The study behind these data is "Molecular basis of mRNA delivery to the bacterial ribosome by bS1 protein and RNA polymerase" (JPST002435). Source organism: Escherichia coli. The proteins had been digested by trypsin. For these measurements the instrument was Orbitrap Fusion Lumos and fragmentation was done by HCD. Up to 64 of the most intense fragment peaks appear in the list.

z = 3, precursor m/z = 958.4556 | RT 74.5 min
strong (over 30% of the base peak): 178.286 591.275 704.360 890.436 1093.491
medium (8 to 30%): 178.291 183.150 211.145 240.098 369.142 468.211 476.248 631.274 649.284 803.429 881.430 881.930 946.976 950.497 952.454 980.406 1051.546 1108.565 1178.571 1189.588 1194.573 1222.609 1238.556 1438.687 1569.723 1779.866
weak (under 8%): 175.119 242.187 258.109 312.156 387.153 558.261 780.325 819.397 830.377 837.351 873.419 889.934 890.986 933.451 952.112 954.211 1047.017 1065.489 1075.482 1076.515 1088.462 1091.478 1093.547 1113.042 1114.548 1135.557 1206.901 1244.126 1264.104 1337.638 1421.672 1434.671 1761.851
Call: EQEVYMGE(me)IPLM(ox)TDNGTFVINGTER
P(correct): 40%
Observed mass: 2872.345 Da
Assignments: 175.119 y1; 240.098 b2-H2O; 258.109 b2; 369.142 b3-H2O; 387.153 b3; 468.211 b4-H2O; 558.261 y5-H2O; 631.274 b5-H2O; 649.284 b5; 780.325 b6; 837.351 b7; 881.930 y16-H2O(2+); 952.454 parent-H2O(3+); 980.406 b8; 1065.489 a9; 1075.482 b9-H2O; 1093.491 b9; 1113.042 y20(2+); 1194.573 y21(2+)